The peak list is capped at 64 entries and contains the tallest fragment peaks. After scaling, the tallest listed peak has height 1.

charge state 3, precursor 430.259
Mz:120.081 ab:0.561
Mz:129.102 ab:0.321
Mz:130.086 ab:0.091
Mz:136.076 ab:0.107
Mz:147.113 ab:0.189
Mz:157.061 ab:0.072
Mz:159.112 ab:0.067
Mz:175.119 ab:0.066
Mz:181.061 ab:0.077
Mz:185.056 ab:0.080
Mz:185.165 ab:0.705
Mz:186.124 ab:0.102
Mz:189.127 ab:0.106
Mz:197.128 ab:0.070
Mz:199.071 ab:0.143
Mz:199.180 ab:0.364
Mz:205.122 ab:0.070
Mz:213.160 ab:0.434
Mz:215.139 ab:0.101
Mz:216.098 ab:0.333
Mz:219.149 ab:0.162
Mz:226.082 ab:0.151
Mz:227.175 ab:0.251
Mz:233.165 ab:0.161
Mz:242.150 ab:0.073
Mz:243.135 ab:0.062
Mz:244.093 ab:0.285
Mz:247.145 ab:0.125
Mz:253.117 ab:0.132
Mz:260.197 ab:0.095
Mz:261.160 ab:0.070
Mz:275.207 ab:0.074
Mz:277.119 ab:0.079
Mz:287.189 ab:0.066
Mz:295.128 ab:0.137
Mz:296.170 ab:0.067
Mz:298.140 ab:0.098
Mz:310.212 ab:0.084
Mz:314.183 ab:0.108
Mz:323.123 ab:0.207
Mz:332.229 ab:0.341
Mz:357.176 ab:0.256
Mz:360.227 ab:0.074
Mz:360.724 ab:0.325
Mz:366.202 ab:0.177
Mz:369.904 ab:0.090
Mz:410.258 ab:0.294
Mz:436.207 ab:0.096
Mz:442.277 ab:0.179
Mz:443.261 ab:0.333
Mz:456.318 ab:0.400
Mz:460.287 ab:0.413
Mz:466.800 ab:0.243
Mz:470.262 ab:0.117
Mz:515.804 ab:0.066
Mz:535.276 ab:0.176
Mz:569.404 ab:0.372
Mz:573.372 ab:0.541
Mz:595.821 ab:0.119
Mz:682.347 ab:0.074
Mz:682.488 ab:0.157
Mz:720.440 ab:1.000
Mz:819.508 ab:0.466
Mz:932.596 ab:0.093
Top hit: NELLVFLQGKK
Estimated probability: 99%
Other possibilities: none close
Mods: none
Chemical formula: C60H101N15O16
Theoretical neutral mass: 1287.7551 Da
Measured neutral mass: 1287.755 Da
Order taken from the database: N1-E2
Peak annotations:
120.081,imm F
129.102,y_1-H2O
130.086,y_1-NH3
147.113,y_1
185.165,int LV-CO
186.124,int GK
199.180,int LL-CO
213.160,int LV
215.139,int EL-CO
216.098,a_2
219.149,int VF-CO
226.082,b_2-H2O
227.175,int LL
233.165,int FL-CO
242.150,int LQ
243.135,int EL
244.093,b_2
247.145,int VF
261.160,int FL
275.207,y_2
287.189,y_5^2
314.183,int QGK
332.229,y_3
357.176,b_3
360.227,int LVF
360.724,y_6^2
410.258,y_7^2
442.277,y_4-H2O
443.261,y_4-NH3
460.287,y_4
466.800,y_8^2
470.262,b_4
573.372,y_5
720.440,y_6
819.508,y_7
932.596,y_8

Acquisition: Conditions of this sample: run type: standard. Method used for fragmentation: HCD. The sample consists of synthetic peptides.